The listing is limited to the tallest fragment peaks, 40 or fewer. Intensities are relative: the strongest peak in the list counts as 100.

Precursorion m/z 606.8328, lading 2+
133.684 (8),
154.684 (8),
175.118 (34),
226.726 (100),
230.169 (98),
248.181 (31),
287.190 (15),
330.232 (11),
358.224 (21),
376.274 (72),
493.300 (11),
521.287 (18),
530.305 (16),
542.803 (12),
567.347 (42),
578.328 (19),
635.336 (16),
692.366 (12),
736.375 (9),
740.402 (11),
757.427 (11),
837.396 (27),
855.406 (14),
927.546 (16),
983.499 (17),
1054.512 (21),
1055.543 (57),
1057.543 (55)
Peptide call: (tmt)-GAYNSDK(tmt)
Posterior probability: 99%
Calculated monoisotopic mass: 1211.6552 Da; Intensity explained: 41%; Bond coverage: 5 of 6; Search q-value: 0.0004
Annotated peaks: 230.169 [intact tag], 287.190 [b1], 330.232 [a2], 358.224 [b2], 376.274 [y1], 493.300 [a3], 521.287 [b3], 578.328 [y3], 635.336 [b4], 692.366 [y4], 837.396 [b6]

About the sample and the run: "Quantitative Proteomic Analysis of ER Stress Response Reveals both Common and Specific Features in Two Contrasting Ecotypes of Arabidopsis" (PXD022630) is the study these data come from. Biological source: Arabidopsis thaliana. Sample details: material: whole seedlings. The peptides result from digestion with trypsin. Spectra were recorded on Q Exactive using HCD fragmentation.